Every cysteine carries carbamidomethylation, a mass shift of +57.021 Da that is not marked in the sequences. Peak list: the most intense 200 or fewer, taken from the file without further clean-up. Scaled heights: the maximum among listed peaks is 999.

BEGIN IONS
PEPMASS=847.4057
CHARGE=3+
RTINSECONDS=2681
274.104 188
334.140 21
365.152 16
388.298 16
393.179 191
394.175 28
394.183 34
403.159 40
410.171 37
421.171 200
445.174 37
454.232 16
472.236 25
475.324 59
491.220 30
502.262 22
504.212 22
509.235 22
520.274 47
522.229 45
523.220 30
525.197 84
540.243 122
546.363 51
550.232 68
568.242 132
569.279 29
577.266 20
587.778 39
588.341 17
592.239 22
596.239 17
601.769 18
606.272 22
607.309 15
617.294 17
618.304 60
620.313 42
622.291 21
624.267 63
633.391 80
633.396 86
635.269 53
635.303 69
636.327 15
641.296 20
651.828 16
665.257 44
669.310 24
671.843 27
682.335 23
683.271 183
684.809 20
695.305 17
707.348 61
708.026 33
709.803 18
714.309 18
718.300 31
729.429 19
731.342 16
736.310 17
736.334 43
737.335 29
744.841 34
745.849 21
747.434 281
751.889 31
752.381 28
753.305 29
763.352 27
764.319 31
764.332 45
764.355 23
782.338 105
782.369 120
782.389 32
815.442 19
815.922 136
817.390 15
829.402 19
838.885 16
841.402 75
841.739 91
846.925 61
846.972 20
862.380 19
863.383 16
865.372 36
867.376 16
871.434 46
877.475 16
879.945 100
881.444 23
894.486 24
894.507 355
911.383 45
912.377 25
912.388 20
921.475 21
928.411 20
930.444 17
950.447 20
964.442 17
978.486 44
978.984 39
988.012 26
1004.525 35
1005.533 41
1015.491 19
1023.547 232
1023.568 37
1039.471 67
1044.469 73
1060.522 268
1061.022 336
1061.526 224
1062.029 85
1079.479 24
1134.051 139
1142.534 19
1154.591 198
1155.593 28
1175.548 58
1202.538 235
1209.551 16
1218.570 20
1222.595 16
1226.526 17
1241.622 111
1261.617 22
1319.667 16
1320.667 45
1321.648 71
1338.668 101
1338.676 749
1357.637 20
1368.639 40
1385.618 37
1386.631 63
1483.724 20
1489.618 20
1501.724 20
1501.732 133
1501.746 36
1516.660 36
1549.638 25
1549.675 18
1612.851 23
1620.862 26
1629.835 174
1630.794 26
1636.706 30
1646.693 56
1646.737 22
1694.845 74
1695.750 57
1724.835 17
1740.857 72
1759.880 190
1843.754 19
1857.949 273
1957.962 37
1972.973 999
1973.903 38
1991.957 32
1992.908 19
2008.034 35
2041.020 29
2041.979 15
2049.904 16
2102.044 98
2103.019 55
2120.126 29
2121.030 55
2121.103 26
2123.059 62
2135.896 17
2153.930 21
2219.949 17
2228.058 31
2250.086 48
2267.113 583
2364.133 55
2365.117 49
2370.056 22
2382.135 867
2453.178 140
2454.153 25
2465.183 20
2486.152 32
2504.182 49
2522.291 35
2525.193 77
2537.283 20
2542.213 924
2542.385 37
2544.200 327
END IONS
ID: SADFFDVEKYPSMEFNSASIKK
Est. probability: 0.99
Alternative assignments: none close
Modified residues: none | Formula: C115H170N26O37S | Calculated monoisotopic mass: 2539.1941 Da | Precursor error: +0.5 ppm | Backbone bonds with an ion: 19 of 21 | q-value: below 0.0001 | Protein: Polyisoprenoid-binding protein (D1632_16935, A0A3M7L5X8) | Position in protein: 89-110 | Taxon: Chryseobacterium nematophagum | Measured neutral mass: 2539.195 Da | Residues whose order the peaks leave open: I20-K22
Labelled peaks: 274.104 is b3 | 334.140 is internal ADF | 388.298 is y3 | 393.179 is a4 | 394.183 is a4 M+1 | 403.159 is b4-H2O | 410.171 is internal DFF | 421.171 is b4 | 445.174 is internal PSME | 475.324 is y4 | 520.274 is internal VEKY | 525.197 is internal DFFD | 540.243 is a5 | 546.363 is y5 | 550.232 is b5-H2O | 568.242 is b5 | 569.279 is y10-NH3^2+ | 601.769 is b10^2+ | 633.391 is y6 | 641.296 is b11-H2O^2+ | 665.257 is b6-H2O | 683.271 is b6 | 684.809 is b12-H2O^2+ | 729.429 is y7-H2O | 747.434 is y7 | 764.319 is b7-H2O | 782.338 is b7 | 841.402 is precursor-H2O^3+ | 841.739 is precursor-H2O^3+ M+1 | 871.434 is y15-NH3^2+ | 877.475 is y8-NH3 | 879.945 is y15^2+ | 894.507 is y8 | 911.383 is b8 | 912.388 is b8 M+1 | 978.486 is y17-NH3^2+ | 978.984 is y17-NH3^2+ M+1 | 1005.533 is y9-H2O | 1023.547 is y9 | 1039.471 is b9 | 1060.522 is y18^2+ | 1061.022 is y18^2+ M+1 | 1061.526 is y18^2+ M+2 | 1062.029 is y18^2+ M+3 | 1134.051 is y19^2+ | 1154.591 is y10 | 1155.593 is y10 M+1 | 1202.538 is b10 | 1218.570 is y21-NH3^2+ | 1241.622 is y11 | 1320.667 is y12-H2O | 1321.648 is y12-NH3 | 1338.668 is y12 | 1386.631 is b12 | 1483.724 is y13-H2O | 1501.732 is y13 | 1629.835 is y14 | 1646.693 is b14 | 1740.857 is y15-H2O | 1857.949 is y16 | 1972.973 is y17 | 2102.044 is y18-H2O | 2103.019 is y18-NH3 | 2135.896 is b19-NH3 | 2250.086 is y19-NH3 | 2267.113 is y19 | 2364.133 is y20-H2O | 2365.117 is y20-H2O M+1 | 2382.135 is y20 | 2453.178 is y21

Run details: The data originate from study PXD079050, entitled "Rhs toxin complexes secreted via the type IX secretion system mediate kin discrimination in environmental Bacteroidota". Sample organism: Chryseobacterium nematophagum. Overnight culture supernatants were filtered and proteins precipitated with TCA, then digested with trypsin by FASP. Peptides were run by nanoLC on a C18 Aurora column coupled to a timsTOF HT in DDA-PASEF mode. Recorded for this sample: material: culture supernatant (secreted proteins); genotype: wild type; time: overnight culture; extract: TCA precipitation. The peptides come from proteins digested with trypsin. Acquisition was done on timsTOF HT.